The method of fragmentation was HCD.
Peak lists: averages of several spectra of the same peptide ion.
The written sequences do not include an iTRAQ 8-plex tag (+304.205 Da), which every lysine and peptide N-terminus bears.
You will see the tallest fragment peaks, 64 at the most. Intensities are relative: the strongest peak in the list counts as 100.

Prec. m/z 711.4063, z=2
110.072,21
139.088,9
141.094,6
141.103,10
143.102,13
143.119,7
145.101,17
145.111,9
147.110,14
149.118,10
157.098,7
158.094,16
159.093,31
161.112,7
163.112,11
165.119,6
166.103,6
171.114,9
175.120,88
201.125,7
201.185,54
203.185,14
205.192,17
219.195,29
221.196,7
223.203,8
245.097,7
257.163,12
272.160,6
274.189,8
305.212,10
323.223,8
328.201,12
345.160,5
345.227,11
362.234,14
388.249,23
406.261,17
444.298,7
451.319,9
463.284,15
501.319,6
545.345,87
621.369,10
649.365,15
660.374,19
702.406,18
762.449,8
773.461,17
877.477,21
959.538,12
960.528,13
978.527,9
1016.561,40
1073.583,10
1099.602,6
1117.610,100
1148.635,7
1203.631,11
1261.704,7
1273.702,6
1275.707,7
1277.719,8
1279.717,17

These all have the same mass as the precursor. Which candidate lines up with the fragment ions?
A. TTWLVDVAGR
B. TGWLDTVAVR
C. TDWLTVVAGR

B fits best. Ion matches (b and y): 3 for A, 16 for B and 4 for C.

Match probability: 0.99
Fragment assignments: 175.12 y1 | 274.19 y2 | 345.23 y3 | 444.30 y4 | 545.35 y5 | 660.37 y6 | 773.46 y7 | 959.54 y8 | 1016.56 y9 | 406.26 b1 | 463.28 b2 | 649.37 b3 | 762.45 b4 | 877.48 b5 | 978.53 b6 | 1148.64 b8 | 158.09 y1-NH3 | 257.16 y2-NH3 | 328.20 y3-NH3 | 621.37 a3 | 702.41 precursor-H2O^2 | 143.12 internal VA-CO | 171.11 internal VA | 201.13 internal TV | 272.16 internal TVA | 159.09 imm(W) | 305.21 tag ion | 960.53 y8 iso1